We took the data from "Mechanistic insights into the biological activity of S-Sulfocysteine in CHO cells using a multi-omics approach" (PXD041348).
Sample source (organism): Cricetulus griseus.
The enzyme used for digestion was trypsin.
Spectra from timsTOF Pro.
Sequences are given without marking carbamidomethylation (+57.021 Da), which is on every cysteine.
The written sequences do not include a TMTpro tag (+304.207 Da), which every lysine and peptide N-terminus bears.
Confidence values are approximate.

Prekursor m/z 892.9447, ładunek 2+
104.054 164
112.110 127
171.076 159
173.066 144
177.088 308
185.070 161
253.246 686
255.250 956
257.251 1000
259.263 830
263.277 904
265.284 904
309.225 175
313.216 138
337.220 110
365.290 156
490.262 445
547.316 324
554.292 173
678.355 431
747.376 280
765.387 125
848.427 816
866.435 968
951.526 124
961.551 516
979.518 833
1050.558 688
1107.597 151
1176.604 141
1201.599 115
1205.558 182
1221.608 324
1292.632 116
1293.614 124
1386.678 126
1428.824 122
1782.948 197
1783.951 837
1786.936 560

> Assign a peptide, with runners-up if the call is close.
NQMSTIAGDCLLSA
Confidence in the match: 0.99

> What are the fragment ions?
b5: 866.435
b6: 979.518
b5-H2O: 848.427
b7: 1050.558
b3: 678.355
b2: 547.316
y2: 177.088
b4-H2O: 747.376
M immonium: 104.054
b4: 765.387
a6: 951.526

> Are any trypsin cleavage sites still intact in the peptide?
Count: 0.